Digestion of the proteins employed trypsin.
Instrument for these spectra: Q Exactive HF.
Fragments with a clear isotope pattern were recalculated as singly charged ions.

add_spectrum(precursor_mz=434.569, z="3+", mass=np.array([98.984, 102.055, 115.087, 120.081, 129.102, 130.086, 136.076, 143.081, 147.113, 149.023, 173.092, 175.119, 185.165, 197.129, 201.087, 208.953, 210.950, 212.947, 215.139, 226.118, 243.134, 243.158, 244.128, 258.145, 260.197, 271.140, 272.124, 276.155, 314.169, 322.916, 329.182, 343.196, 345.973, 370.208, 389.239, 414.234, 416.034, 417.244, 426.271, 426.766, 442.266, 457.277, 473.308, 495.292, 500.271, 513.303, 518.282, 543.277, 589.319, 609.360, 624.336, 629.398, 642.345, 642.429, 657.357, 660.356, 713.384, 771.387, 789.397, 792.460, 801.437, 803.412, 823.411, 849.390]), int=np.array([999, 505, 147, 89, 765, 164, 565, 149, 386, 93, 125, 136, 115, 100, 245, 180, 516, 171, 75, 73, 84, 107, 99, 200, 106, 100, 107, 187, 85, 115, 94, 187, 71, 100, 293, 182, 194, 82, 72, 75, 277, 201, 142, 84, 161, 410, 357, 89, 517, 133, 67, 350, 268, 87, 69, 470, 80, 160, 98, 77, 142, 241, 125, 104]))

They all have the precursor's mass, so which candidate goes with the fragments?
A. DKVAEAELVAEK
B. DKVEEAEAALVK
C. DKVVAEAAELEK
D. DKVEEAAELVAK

C
For the b and y ions, the match counts are 6 for A, 3 for B, 13 for C and 3 for D.

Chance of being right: 0.99
What each peak is: y1-H2O+ = 129.10, y5+ = 589.32, E immonium = 102.06, y6+ = 660.36, b5+ = 513.30, y1+ = 147.11, y4+ = 518.28, y3+ = 389.24, b4+ = 442.27, b6+ = 642.35, y2-H2O+ = 258.15, y2+ = 276.16, b3+ = 343.20, y1-NH3+ = 130.09, y4-H2O+ = 500.27, y7-H2O+ = 771.39, internal AEA = 272.12, b2+ = 244.13, y7+ = 789.40, internal AEL = 314.17, b5-H2O+ = 495.29, b7+ = 713.38, b2-H2O+ = 226.12, b6-H2O+ = 624.34